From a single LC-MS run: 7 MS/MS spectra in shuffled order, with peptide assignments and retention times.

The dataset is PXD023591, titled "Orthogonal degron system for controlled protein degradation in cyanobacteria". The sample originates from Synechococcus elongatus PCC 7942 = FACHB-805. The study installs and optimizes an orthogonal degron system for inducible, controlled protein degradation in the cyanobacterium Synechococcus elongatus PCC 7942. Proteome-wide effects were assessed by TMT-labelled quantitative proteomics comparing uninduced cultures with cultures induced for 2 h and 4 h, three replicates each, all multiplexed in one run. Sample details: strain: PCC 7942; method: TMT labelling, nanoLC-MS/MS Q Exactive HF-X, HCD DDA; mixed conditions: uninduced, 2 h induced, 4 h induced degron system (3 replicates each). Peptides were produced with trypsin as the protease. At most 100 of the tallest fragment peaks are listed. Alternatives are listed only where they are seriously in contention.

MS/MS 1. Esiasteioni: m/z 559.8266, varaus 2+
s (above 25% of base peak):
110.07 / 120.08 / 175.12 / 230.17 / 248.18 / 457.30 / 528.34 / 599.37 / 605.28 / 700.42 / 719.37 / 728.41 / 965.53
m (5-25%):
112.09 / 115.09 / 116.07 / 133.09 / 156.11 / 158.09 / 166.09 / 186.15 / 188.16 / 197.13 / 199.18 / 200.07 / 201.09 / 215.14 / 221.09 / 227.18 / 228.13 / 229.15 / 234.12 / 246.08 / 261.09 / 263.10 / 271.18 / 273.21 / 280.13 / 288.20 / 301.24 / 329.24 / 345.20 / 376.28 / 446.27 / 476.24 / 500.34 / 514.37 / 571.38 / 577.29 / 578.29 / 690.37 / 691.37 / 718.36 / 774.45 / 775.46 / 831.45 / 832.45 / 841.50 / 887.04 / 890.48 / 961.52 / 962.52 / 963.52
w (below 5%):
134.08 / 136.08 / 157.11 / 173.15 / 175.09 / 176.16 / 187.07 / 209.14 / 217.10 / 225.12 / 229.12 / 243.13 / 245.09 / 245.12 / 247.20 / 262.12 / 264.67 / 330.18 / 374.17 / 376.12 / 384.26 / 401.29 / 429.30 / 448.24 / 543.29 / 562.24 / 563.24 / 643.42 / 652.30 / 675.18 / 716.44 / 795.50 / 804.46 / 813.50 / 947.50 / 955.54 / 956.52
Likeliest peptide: [TMT6plex]-DMEIILR
Est. probability: 0.99
Peaks accounted for: 112.09 [imm R-NH3], 157.11 [y1-H2O+], 158.09 [y1-NH3+], 175.12 [y1+], 230.17 [intact tag], 271.18 [y2-NH3+], 288.20 [y2+], 345.20 [b1+], 374.17 [int(MEI)], 384.26 [y3-NH3+], 401.29 [y3+], 448.24 [a2+], 476.24 [b2+], 514.37 [y4+], 577.29 [a3+], 605.28 [b3+], 643.42 [y5+], 690.37 [a4+], 718.36 [b4+], 774.45 [y6+], 831.45 [b5+]
RT (min): 71.2

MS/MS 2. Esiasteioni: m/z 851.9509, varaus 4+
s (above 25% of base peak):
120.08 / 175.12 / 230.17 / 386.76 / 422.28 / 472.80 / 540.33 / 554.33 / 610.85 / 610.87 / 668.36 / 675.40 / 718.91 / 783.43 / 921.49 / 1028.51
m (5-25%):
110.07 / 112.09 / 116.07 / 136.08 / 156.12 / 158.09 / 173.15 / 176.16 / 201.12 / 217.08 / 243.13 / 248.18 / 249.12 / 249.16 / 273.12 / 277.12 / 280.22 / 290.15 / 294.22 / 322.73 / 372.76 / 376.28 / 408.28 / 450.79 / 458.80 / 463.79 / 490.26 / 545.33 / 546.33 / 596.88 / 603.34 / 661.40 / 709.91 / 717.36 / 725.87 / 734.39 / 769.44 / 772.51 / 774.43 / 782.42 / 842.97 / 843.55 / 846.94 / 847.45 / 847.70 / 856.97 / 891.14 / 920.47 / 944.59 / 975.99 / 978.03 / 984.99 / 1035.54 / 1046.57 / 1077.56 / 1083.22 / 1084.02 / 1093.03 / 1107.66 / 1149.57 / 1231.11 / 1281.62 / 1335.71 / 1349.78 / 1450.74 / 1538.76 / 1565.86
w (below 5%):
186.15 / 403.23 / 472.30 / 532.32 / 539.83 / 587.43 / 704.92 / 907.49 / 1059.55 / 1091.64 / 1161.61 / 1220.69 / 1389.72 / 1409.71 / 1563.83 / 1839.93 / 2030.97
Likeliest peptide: [TMT6plex]-K[TMT6plex]GQATYLESEFEIDDEK[TMT6plex]MISLDR
Est. probability: 0.99
Peaks accounted for: 112.09 [imm R-NH3], 120.08 [imm F], 136.08 [imm Y], 158.09 [y1-NH3+], 175.12 [y1+], 201.12 [int(IS)], 217.08 [int(ES)], 230.17 [intact tag], 243.13 [int(LE)], 249.12 [int(EF-CO)], 273.12 [y2-NH3+], 277.12 [int(EF)], 290.15 [y2+], 294.22 [b1++], 322.73 [b2++], 386.76 [b3++], 403.23 [y3+], 422.28 [b4++], 463.79 [b5-H2O++], 472.80 [b5++], 490.26 [y4+], 545.33 [b6-H2O++], 546.33 [y7++], 554.33 [b6++], 587.43 [b1+], 603.34 [y5+], 610.85 [y8++], 610.87 [b7++], 668.36 [y9++], 675.40 [b8++], 709.91 [b9-H2O++], 717.36 [y6-NH3+], 718.91 [b9++], 725.87 [y10++], 734.39 [y6+], 772.51 [b3+], 774.43 [b10-H2O++], 782.42 [y11++], 783.43 [b10++], 843.55 [b4+], 846.94 [y12++], 847.45 [p-H2O++++], 847.70 [p-NH3++++], 856.97 [b11++], 891.14 [b17+++], 920.47 [y13++], 921.49 [b12++], 944.59 [b5+], 975.99 [y14-H2O++], 978.03 [b13++], 984.99 [y14++], 1028.51 [y15++], 1035.54 [b14++], 1077.56 [b22+++], 1084.02 [y16-H2O++], 1091.64 [y7+], 1093.03 [y16++], 1107.66 [b6+], 1149.57 [y17++], 1220.69 [y8+], 1231.11 [y18++], 1281.62 [y19++], 1335.71 [y9+], 1349.78 [b8+], 1450.74 [y10+], 1563.83 [y11+], 1565.86 [b10+], 1839.93 [y13+]
RT (min): 70.8

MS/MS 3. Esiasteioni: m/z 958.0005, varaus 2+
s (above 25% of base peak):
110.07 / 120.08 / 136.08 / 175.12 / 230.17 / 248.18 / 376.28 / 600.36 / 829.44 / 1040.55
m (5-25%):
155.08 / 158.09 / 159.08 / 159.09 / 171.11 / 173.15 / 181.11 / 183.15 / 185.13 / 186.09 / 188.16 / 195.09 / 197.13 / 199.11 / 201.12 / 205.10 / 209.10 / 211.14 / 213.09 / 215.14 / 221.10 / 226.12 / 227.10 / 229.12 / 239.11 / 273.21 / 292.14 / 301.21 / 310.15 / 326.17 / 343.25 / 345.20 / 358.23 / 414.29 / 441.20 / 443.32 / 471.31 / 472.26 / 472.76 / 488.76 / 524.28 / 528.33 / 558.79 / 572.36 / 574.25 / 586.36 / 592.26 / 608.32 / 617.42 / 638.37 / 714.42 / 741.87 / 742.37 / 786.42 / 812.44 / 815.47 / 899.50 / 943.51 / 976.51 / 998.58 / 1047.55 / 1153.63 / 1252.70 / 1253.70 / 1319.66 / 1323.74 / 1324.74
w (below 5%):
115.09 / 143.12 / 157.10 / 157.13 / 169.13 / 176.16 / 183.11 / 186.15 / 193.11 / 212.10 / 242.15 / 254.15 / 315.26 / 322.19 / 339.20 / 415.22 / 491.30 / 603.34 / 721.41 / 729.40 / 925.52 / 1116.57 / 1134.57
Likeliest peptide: [TMT6plex]-AGIEPDLDIVAHTMGF
Est. probability: 0.99
Peaks accounted for: 110.07 [imm H], 120.08 [imm F], 230.17 [intact tag], 273.21 [a1+], 292.14 [int(AHT-H2O)], 301.21 [b1+], 310.15 [int(AHT)], 326.17 [int(PDL)], 358.23 [b2+], 441.20 [int(PDLD)], 443.32 [a3+], 471.31 [b3+], 572.36 [a4+], 574.25 [y5-H2O+], 592.26 [y5+], 600.36 [b4+], 812.44 [b6+], 925.52 [b7+], 1040.55 [b8+], 1153.63 [b9+], 1252.70 [b10+], 1253.70 [b10+ M+1], 1323.74 [b11+], 1324.74 [b11+ M+1]
RT (min): 101.0

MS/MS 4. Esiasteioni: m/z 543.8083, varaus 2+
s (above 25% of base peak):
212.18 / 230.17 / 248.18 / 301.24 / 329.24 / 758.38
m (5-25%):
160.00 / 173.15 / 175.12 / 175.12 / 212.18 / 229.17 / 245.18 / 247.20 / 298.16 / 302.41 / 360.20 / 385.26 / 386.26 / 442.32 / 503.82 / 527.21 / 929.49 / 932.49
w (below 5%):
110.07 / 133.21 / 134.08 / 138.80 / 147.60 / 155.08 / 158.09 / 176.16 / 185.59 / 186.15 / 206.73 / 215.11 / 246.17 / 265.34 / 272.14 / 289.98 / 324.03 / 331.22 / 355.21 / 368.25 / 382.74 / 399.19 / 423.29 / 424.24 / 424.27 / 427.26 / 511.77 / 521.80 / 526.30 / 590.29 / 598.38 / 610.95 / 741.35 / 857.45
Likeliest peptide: [TMT6plex]-VPATEAGGR
Est. probability: 0.99
Peaks accounted for: 158.09 [y1-NH3+], 175.12 [y1+], 215.11 [y2-NH3+], 230.17 [intact tag], 272.14 [y3-NH3+], 301.24 [a1+], 329.24 [b1+], 360.20 [y4+], 399.19 [int(PATE)], 590.29 [y6+], 598.38 [b4+], 741.35 [y8-NH3+], 758.38 [y8+]
RT (min): 20.6

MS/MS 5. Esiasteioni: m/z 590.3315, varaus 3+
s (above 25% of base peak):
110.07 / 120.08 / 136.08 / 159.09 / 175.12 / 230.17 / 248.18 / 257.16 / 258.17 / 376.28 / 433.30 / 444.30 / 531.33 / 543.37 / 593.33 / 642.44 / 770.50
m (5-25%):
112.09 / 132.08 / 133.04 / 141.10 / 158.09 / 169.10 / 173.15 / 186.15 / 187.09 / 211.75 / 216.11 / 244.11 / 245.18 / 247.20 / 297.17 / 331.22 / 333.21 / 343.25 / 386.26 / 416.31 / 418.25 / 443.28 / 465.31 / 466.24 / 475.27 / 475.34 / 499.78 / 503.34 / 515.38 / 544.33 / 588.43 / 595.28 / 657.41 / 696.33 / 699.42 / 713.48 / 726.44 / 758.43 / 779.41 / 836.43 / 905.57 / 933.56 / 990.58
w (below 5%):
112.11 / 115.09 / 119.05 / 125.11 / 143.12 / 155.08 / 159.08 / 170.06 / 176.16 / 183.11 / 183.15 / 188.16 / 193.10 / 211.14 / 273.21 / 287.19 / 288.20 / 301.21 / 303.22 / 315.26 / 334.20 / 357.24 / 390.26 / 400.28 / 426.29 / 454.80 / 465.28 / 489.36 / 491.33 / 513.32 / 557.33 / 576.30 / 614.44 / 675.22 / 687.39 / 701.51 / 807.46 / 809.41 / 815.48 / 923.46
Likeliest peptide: [TMT6plex]-TIVVAGYGWC[Carbamidomethyl]GK[TMT6plex]
Est. probability: 0.99
Peaks accounted for: 133.04 [imm C(cam)], 136.08 [imm Y], 159.09 [imm W], 216.11 [int(GW-CO)], 230.17 [intact tag], 244.11 [int(GW)], 297.17 [y3++], 303.22 [a1+], 331.22 [b1+], 376.28 [y1+], 416.31 [a2+], 426.29 [b2-H2O+], 433.30 [y2+], 444.30 [b2+], 515.38 [a3+], 543.37 [b3+], 576.30 [y3-NH3+], 593.33 [y3+], 614.44 [a4+], 642.44 [b4+], 713.48 [b5+], 770.50 [b6+], 779.41 [y4+], 836.43 [y5+], 905.57 [a7+], 933.56 [b7+], 990.58 [b8+]
RT (min): 66.7

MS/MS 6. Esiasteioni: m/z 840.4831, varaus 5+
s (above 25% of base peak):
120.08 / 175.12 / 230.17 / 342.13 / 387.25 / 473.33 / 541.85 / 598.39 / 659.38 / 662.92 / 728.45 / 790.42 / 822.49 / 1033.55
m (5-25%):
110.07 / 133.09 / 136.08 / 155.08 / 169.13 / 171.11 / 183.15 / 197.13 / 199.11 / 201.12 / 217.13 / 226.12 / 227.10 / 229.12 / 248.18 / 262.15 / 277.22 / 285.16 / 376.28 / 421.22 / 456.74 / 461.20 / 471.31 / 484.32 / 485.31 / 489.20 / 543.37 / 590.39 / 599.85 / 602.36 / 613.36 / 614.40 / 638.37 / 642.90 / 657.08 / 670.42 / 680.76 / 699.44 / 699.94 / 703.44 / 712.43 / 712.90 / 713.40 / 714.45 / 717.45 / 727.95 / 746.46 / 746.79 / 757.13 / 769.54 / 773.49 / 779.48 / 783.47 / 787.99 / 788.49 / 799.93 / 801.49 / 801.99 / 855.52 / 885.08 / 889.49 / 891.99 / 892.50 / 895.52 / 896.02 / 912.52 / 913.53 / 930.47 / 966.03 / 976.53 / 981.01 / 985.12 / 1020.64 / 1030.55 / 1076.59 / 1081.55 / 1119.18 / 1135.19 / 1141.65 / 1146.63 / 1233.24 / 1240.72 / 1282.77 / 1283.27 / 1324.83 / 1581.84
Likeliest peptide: [TMT6plex]-K[TMT6plex]ADPVLLEPVMK[TMT6plex]VEVEVPEDFLGSVMGNLISR
Est. probability: 0.90
Peaks accounted for: 120.08 [imm F], 169.13 [int(PV-CO)], 171.11 [int(LG)], 175.12 [y1+], 197.13 [int(PV)], 199.11 [int(EP-CO)], 201.12 [int(IS)], 227.10 [int(EP)], 229.12 [int(VE)], 230.17 [intact tag], 262.15 [y2+], 285.16 [int(GNL)], 342.13 [int(PED)], 387.25 [b3++], 485.31 [b5++], 489.20 [int(PEDF)], 541.85 [b6++], 598.39 [b7++], 602.36 [y5+], 659.38 [y6+], 662.92 [b8++], 670.42 [b12+++], 703.44 [b13+++], 746.46 [b14+++], 746.79 [b14+++ M+1], 773.49 [b3+], 779.48 [b15+++], 790.42 [y7+], 822.49 [b16+++], 855.52 [b17+++], 889.49 [y8+], 976.53 [y9+], 1033.55 [y10+], 1119.18 [b14++], 1146.63 [y11+], 1233.24 [b16++], 1282.77 [b17++], 1283.27 [b17++ M+1], 1324.83 [b8+]
RT (min): 108.8

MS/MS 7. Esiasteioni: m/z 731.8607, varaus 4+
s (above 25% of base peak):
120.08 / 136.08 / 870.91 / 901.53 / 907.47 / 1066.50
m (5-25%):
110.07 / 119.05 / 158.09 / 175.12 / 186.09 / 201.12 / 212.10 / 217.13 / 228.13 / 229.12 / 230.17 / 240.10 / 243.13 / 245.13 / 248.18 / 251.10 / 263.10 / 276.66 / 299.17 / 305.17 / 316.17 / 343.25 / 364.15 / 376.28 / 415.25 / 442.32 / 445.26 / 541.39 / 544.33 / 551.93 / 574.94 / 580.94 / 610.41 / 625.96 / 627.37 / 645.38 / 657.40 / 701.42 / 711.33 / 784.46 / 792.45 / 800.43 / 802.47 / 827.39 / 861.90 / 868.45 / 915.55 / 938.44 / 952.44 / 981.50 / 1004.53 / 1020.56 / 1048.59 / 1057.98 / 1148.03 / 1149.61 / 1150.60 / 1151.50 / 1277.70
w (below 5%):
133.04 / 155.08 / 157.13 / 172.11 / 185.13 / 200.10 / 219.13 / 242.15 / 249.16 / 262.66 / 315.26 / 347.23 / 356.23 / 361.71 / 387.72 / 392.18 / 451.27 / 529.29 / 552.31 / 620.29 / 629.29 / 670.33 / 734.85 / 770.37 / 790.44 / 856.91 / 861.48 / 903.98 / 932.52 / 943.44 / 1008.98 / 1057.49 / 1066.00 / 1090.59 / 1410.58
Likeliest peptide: [TMT6plex]-ANHGLSGDSRDEANSYIDYLINALS
Est. probability: 0.99
Peaks accounted for: 110.07 [imm H], 136.08 [imm Y], 201.12 [y2-H2O+], 219.13 [y2+], 230.17 [intact tag], 276.66 [b3++], 299.17 [int(INA)], 305.17 [b4++], 361.71 [b5++], 392.18 [int(YID)], 415.25 [b2+], 551.93 [b14+++], 552.31 [b3+], 580.94 [b15+++], 670.33 [b11++], 711.33 [b18+++], 734.85 [b12++], 770.37 [b13++], 827.39 [b14++], 861.90 [b15-H2O++], 870.91 [b15++], 943.44 [b16-H2O++], 952.44 [b16++], 981.50 [b8+], 1004.53 [y9-NH3+], 1008.98 [b17++], 1057.49 [b18-H2O++], 1057.98 [b18-NH3++], 1066.50 [b18++], 1148.03 [b19++]
Probable co-eluting peptide: [TMT6plex]-IVVC[Carbamidomethyl]TIQTFPFALQAVR (3+), giving 175.12 [y1+], 442.32 [b2+], 541.39 [b3+], 657.40 [y6+], 701.42 [b4+], 802.47 [b5+], 901.53 [y8+], 915.55 [b6+], 1048.59 [y9+], 1277.70 [y11+]
RT (min): 95.1